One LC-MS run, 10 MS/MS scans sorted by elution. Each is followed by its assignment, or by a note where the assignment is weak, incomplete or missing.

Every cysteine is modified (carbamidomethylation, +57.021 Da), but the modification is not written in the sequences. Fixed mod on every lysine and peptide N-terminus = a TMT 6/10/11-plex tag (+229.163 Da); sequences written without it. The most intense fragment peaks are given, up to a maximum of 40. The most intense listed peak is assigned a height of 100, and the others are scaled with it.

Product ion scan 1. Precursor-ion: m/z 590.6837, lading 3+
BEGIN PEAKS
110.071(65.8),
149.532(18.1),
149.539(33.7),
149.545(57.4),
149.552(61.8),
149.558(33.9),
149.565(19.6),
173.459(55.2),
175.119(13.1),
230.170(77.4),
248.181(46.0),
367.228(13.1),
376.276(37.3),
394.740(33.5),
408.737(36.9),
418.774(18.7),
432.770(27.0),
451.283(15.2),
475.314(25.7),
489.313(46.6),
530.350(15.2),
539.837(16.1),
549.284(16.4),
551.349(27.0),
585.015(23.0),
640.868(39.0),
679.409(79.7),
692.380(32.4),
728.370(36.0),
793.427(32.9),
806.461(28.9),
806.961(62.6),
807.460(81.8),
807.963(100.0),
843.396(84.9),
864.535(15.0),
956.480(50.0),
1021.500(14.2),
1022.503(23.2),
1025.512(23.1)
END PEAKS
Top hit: KGGYITSN[Deamidated]NK [low]; KGGYITSNN[Deamidated]K [low]
The doubt is over which residue is modified.
Precursor neutral mass: 1769.029 Da
Assignments (top candidate): 230.170: whole tag; 489.313: b5^2; 640.868: b8^2; 376.276: y1; 793.427: y5; 692.380: y4; 432.770: b4^2; 539.837: b6^2; 864.535: b4

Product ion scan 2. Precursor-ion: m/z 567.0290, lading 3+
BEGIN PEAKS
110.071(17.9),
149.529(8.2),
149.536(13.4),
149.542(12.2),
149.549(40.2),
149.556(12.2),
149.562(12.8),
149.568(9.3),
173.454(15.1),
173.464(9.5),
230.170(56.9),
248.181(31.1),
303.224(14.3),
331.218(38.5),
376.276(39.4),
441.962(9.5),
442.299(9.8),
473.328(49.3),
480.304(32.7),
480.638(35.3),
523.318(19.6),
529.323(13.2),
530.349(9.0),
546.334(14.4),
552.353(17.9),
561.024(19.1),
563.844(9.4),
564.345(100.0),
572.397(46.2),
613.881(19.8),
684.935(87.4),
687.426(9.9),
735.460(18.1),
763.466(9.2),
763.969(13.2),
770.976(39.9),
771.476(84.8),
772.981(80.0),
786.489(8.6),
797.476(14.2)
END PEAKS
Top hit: TPQKVDVPK [very high]
Monoisotopic mass: 1698.0648 Da
Matched intensity: 46%
Precursor neutral mass: 1698.065 Da
Order not fixed by the main ion series: P2-K4
Assignments: 564.345: b6^2; 684.935: y8^2; 230.170: whole tag; 473.328: y2; 572.397: y3; 376.276: y1; 331.218: b1; 613.881: b7^2; 561.024: parent-18^3; 303.224: a1; 797.476: int PQKVD; 687.426: y4; 786.489: y5

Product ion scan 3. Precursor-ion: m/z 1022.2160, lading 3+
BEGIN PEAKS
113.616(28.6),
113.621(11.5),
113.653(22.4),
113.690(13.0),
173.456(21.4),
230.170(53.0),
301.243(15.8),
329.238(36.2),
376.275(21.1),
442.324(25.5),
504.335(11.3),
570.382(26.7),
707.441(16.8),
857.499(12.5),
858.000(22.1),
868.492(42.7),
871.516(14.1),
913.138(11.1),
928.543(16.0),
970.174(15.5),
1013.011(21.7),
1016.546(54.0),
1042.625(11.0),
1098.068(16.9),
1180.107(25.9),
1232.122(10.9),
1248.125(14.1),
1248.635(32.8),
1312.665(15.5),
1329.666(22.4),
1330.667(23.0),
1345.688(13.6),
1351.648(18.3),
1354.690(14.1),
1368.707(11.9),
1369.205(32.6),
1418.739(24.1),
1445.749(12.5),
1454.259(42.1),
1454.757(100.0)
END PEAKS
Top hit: VLQHYQESDKGEELGPGNVQK with a sodium ion in place of a proton (+21.982 Da) (unlocalised) [high]
Precursor neutral mass: 3063.626 Da
Assignments: 1016.546: parent-17^3; 230.170: whole tag; 329.238: b1; 1248.635: y18^2+i; 1369.205: y20^2+i; 570.382: b3; 442.324: b2; 858.000: y12^2+i; 376.275: y1; 1351.648: b9; 1098.068: y16^2; 707.441: b4; 928.543: y7; 301.243: a1; 1248.125: y18^2; 871.516: y6; 857.499: y12^2; 1368.707: y20^2; 504.335: y2

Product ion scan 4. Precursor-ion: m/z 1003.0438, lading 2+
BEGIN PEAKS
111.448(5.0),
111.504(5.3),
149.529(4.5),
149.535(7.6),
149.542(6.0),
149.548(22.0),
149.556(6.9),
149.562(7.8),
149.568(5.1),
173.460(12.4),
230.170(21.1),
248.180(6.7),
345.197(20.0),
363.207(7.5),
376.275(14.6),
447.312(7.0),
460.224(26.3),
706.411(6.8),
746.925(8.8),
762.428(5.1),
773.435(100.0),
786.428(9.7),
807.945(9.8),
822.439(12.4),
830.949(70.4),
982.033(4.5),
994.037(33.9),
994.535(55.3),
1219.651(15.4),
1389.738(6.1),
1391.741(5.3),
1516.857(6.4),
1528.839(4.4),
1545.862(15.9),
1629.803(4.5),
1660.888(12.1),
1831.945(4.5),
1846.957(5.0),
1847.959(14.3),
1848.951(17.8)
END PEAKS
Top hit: DN[Deamidated]GIRPSSLEQMAK [moderate]
Precursor neutral mass: 2004.073 Da
Assignments: 773.435: y12^2; 830.949: y13^2; 994.535: parent-17^2; 994.037: parent-18^2; 460.224: b2; 230.170: whole tag; 345.197: b1; 1545.862: y12; 1219.651: y9; 376.275: y1; 822.439: y13-17^2; 1660.888: y13; 786.428: b5; 447.312: y2; 706.411: y4; 1629.803: b13; 1528.839: y12-17

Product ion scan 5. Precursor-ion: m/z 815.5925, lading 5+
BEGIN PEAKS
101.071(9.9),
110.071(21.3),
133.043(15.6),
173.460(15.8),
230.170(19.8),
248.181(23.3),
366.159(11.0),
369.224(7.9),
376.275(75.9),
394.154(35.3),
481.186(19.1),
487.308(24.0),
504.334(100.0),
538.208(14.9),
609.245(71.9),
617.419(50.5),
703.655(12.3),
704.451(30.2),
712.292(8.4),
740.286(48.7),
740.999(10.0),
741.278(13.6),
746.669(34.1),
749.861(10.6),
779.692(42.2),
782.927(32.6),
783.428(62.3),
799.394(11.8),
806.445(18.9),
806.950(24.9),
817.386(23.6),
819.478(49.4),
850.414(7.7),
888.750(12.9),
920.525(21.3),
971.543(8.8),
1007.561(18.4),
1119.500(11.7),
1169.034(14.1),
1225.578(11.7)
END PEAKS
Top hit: TASPQQREMMDQAAAQLAQDNCELACCFIQK at M+2 [low]
Precursor neutral mass: 4072.926 Da (M+2 peak)
Assignments: 504.334: y2; 376.275: y1; 617.419: y3; 487.308: y2-17; 230.170: whole tag; 133.043: immonium C(cam); 101.071: immonium Q

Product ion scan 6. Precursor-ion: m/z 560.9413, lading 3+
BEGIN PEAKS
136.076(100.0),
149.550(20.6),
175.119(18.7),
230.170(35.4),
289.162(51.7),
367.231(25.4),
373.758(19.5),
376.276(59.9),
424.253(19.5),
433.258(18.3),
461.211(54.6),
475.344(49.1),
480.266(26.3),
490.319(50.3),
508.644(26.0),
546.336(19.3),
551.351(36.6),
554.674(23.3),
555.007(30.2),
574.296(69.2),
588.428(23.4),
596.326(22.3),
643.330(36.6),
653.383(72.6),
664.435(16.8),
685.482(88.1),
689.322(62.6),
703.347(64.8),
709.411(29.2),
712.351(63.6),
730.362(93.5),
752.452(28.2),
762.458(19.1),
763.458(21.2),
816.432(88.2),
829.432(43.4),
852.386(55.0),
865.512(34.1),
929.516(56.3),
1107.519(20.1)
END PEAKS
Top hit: SYYSVYDLGN[Deamidated]NR [high]
Monoisotopic mass: 1679.7994 Da
Matched intensity: 43%
Precursor neutral mass: 1679.802 Da
Order not fixed by the main ion series: S1-Y2, G9-N10
Assignments: 136.076: immonium Y; 730.362: b4; 574.296: y5; 712.351: b4-18; 689.322: y6; 852.386: y7; 461.211: y4; 289.162: y2; 829.432: b5; 643.330: b3; 230.170: whole tag; 480.266: b2; 1107.519: b7; 175.119: y1

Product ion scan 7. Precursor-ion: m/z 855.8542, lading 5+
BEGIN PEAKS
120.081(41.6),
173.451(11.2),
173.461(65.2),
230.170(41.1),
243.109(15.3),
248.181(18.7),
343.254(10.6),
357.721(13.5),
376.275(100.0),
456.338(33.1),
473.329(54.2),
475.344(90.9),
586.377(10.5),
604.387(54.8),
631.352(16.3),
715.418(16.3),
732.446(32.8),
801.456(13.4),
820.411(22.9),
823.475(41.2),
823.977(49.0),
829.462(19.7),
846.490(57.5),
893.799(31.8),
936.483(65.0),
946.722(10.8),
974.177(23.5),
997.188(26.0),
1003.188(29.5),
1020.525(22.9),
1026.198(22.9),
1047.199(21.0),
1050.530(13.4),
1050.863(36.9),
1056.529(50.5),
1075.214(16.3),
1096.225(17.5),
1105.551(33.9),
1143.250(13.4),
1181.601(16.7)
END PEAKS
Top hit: CTESEEEEVTKGKENQLQLSCFINQEVK at M+2 [high]
Monoisotopic mass: 4272.2065 Da
Matched intensity: 58%
Precursor neutral mass: 4274.235 Da (M+2 peak)
Order not fixed by the main ion series: C1-L17
Assignments: 376.275: y1; 475.344: y2; 936.483: b18^3; 846.490: y5; 604.387: y3; 1056.529: b21^3; 120.081: immonium F; 230.170: whole tag; 1105.551: b22^3; 732.446: y4; 893.799: b17^3; 1003.188: b20^3; 974.177: b19^3; 829.462: y5-17; 715.418: y4-17; 243.109: int NQ; 357.721: y4-18^2; 1143.250: b23^3; 586.377: y3-18

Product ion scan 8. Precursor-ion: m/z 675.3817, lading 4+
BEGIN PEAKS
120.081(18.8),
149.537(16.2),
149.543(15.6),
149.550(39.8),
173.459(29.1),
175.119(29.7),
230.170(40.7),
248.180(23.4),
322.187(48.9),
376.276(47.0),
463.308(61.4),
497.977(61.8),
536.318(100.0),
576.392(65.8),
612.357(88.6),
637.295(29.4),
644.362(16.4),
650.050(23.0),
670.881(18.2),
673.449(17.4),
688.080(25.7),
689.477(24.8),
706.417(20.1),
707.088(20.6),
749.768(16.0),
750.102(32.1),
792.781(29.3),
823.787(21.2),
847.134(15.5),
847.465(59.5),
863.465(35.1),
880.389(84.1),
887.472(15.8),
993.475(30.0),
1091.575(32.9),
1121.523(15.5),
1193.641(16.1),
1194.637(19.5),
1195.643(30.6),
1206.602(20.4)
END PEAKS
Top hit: GVFKKEDDIDLLGEEFR at M+1 [very high]
Monoisotopic mass: 2696.4994 Da
Matched intensity: 46%
Precursor neutral mass: 2697.498 Da (M+1 peak)
Order not fixed by the main ion series: G1-D7, I9-D10, G13-E14
Assignments: 536.318: b8^3; 612.357: b10^3; 497.977: b7^3; 322.187: y2; 230.170: whole tag; 863.465: y7; 1091.575: y9; 750.102: b14^3+i; 175.119: y1; 637.295: y5; 792.781: b15^3; 650.050: b11^3; 1206.602: y10; 120.081: immonium F; 670.881: parent-17^4; 749.768: b14^3

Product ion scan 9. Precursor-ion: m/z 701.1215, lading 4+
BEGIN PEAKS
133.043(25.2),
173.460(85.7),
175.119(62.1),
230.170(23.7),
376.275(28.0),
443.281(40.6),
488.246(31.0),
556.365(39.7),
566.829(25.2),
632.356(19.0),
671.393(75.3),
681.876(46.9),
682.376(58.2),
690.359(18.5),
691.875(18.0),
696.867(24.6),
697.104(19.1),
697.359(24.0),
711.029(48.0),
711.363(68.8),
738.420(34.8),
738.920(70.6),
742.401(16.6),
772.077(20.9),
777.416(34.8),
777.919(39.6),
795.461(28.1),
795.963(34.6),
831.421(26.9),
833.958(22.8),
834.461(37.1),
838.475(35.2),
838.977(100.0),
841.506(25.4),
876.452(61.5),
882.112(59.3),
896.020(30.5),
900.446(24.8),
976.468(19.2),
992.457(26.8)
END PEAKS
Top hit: no reliable match
Precursor neutral mass: 2800.457 Da

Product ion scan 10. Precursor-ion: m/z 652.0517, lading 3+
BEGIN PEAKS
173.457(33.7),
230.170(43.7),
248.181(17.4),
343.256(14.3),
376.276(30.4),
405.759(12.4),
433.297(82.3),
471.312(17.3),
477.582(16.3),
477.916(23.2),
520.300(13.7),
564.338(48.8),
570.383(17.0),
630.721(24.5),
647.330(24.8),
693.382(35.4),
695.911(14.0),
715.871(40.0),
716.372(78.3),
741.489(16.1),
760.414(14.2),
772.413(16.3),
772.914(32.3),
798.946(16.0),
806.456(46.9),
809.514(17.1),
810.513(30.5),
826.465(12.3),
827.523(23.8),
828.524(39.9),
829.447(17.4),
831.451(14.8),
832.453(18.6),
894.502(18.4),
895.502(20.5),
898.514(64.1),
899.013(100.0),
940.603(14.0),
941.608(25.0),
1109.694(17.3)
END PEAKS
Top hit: IQVLGSLVSLEMGK with a sodium ion in place of a proton (+21.982 Da); the site is not settled [high]
Precursor neutral mass: 1953.133 Da
Assignments: 433.297: y2; 564.338: y3; 806.456: y13^2; 230.170: whole tag; 376.276: y1; 827.523: b6; 471.312: b2; 809.514: b6-18; 570.383: b3; 343.256: b1; 940.603: b7

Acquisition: The specimen is from Homo sapiens. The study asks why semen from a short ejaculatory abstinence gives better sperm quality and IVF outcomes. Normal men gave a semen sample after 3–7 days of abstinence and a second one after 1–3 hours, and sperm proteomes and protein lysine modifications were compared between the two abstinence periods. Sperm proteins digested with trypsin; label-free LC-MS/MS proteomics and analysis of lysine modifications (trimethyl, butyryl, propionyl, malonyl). Sample details: material: sperm from semen; clinical group: normal. The digest was prepared with trypsin. Mass spectrometer Orbitrap Fusion, fragmentation HCD.